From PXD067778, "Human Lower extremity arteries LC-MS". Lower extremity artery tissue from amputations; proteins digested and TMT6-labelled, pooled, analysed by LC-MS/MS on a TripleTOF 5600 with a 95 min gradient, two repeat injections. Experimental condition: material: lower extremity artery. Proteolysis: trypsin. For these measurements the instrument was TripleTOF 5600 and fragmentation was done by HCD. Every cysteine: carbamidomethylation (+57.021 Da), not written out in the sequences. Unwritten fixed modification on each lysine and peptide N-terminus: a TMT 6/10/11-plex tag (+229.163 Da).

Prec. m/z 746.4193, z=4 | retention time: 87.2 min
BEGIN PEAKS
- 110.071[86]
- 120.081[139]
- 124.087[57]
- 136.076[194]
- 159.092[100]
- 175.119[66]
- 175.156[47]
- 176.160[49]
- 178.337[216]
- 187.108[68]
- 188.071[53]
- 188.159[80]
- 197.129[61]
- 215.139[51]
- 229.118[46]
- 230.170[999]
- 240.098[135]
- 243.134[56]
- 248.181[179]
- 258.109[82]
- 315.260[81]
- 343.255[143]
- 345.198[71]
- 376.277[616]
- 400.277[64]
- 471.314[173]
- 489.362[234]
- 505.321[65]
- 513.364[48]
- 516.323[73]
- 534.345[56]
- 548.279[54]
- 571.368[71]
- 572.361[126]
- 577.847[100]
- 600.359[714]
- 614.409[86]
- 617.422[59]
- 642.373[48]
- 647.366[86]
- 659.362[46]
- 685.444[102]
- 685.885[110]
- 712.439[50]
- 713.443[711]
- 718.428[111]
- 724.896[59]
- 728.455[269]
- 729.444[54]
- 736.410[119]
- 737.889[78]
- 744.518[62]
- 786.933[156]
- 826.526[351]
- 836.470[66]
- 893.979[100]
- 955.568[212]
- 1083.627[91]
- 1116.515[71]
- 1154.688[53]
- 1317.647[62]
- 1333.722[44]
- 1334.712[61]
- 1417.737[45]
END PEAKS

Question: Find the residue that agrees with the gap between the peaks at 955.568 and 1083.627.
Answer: Difference 128.059, in line with glutamine (Q) (residue mass 128.059).

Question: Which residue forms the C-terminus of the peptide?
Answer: K, lysine.

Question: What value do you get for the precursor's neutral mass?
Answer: A neutral mass of 2981.648 Da follows from (m/z − 1.00728) × 4.

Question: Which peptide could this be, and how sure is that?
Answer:
1. IQEIIEQLDVTTSEYEKEK - very high

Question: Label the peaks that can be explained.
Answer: 376.277 (y1), 505.321 (y2), 1154.688 (y5), 577.847 (y5(2+)), 642.373 (y6(2+)), 685.885 (y7(2+)), 736.410 (y8(2+)), 786.933 (y9(2+)), 836.470 (y10(2+)), 893.979 (y11(2+)), 343.255 (b1), 471.314 (b2), 600.359 (b3), 713.443 (b4), 826.526 (b5), 955.568 (b6), 1083.627 (b7), 315.260 (a1), 572.361 (a3), 685.444 (a4), 215.139 (int. EI-CO), 229.118 (int. LD), 240.098 (int. QE-H2O), 243.134 (int. EI), 258.109 (int. QE), 136.076 (immonium Y), 230.170 (whole tag)

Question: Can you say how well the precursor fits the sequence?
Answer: With a calculated m/z of 746.4177, the error comes to +2.1 ppm.

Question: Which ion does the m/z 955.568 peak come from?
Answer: The peak at m/z 955.568 belongs to b6, i.e. the first 6 residues (IQEIIE), charge 1+.